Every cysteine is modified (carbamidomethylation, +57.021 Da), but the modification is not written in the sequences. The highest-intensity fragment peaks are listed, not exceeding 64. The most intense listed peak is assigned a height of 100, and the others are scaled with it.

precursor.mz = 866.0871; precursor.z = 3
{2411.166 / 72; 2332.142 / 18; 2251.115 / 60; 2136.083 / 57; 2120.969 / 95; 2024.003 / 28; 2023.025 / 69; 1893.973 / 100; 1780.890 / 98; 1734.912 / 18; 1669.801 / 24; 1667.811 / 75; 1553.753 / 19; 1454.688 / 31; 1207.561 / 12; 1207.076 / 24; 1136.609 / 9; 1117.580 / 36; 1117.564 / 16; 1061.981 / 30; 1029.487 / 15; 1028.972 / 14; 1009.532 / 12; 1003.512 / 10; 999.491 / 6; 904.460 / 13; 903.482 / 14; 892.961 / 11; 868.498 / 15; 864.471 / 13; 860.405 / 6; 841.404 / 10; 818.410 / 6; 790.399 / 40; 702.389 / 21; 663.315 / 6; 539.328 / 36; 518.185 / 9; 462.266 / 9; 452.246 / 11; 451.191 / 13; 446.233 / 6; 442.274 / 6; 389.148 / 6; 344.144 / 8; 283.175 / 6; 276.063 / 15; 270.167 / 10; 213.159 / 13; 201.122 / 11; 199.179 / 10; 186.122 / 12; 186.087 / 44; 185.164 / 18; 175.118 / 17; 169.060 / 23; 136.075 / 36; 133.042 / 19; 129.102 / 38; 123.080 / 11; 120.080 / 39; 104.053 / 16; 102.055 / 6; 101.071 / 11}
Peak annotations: 101.071: immonium Q; 102.055: immonium E; 120.080: immonium F; 133.042: immonium C(cam); 169.060: b2-NH3; 175.118: y1; 186.087: b2; 201.122: internal SL; 276.063: internal CD; 389.148: internal CDL; 462.266: y4; 518.185: internal CDLE; 860.405: parent-NH3+++; 1003.512: y17-NH3++; 1117.564: y19-NH3++; 1454.688: y12; 1553.753: y13; 1667.811: y14; 1780.890: y15; 1893.973: y16; 2023.025: y17; 2136.083: y18; 2251.115: y19; 2411.166: y20
Best match: GQCDLELINVCNENSLFKSLSR, 99%
PTMs: only the fixed ones; Intensity explained: 53%; Bond coverage: 11 of 21; Measured neutral mass: 2595.239 Da

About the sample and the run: Species listed for the study: Homo sapiens and Mus musculus. Proteins were proteolysed with trypsin. Fragment peaks have been charge-reduced to 1+ wherever their charge could be determined.